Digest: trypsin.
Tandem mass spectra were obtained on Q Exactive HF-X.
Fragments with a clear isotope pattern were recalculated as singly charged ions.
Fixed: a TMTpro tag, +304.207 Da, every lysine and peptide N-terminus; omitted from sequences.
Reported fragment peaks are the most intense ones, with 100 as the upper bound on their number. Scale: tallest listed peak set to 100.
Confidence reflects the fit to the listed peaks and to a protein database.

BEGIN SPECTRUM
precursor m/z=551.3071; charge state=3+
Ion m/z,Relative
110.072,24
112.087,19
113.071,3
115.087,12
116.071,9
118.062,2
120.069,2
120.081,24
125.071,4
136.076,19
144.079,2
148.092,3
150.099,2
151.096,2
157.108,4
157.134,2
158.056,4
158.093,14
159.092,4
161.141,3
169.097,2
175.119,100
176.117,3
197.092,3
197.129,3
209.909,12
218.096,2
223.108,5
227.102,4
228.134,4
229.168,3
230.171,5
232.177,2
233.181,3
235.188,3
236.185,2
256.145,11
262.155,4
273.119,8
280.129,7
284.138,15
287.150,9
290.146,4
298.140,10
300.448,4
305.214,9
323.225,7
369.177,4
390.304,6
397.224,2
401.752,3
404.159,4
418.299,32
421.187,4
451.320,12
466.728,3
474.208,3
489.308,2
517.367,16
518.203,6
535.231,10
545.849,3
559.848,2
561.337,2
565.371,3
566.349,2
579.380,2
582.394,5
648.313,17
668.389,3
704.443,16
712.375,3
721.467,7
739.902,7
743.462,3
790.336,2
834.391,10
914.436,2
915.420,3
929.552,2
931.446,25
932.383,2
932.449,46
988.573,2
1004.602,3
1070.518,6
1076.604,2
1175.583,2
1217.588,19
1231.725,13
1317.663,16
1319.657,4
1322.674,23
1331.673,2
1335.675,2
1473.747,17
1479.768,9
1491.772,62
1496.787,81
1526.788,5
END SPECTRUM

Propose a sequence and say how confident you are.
{"LFRPWLNMDR": "very strong, 99%"}

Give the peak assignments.
imm R-NH3 at 112.087, imm F at 120.081, y(1)-H2O at 157.108, y(1)-NH3 at 158.093, imm W at 159.092, y(1) at 175.119, y(2)-NH3 at 273.119, y(2) at 290.146, tag ion at 305.214, a(1) at 390.304, int PWL at 397.224, y(3)-NH3 at 404.159, b(1) at 418.299, y(3) at 421.187, y(4)-NH3 at 518.203, y(4) at 535.231, b(2) at 565.371, y(5) at 648.313, b(3)-NH3 at 704.443, b(3) at 721.467, y(6) at 834.391, y(7) at 931.446, b(5) at 1004.602, y(8)-NH3 at 1070.518, y(9)-NH3 at 1217.588, b(7) at 1231.725

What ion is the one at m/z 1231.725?
The identity of the m/z 1231.725 peak is b(7): the first 7 residues (LFRPWLN), charge 1+.